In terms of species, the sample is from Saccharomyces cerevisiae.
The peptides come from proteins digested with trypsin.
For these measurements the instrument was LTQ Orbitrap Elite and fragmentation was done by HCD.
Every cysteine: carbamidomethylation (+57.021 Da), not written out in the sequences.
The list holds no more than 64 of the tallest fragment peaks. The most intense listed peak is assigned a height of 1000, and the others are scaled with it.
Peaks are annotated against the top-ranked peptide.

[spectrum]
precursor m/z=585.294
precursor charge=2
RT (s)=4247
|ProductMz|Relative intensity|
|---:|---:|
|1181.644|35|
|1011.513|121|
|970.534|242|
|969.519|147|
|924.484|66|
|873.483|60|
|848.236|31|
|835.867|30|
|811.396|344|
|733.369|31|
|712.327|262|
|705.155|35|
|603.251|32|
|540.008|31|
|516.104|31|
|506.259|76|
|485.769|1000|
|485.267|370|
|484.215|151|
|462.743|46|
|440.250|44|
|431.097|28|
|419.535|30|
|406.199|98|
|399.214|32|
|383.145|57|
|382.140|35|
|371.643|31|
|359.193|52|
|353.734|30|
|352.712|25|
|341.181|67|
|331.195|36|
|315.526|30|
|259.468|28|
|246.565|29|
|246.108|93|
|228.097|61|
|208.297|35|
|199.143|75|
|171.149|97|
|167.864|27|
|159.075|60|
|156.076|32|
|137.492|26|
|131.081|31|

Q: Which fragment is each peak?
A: 811.396 (y7), 712.327 (y6), 484.215 (y5), 1011.513 (y9), 406.199 (y7 2+), 246.108 (b3), 506.259 (y9 2+), 341.181 (b4-H2O), 924.484 (y8), 228.097 (b3-H2O), 159.075 (b2), 359.193 (b4), 462.743 (y8 2+), 440.250 (b5-H2O), 331.195 (a4), 156.076 (y1), 131.081 (a2)

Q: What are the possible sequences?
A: SASIVK(+100.02)DAAAH
Match probability: 90%

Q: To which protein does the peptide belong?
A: Aconitate hydratase, mitochondrial (ACO1, P19414), residues 393 to 403.

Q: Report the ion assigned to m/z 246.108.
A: m/z 246.108: b3, the first 3 residues (SAS), charge 1+.

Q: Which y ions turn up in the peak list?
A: y1, y5, y6, y7, y8 and y9.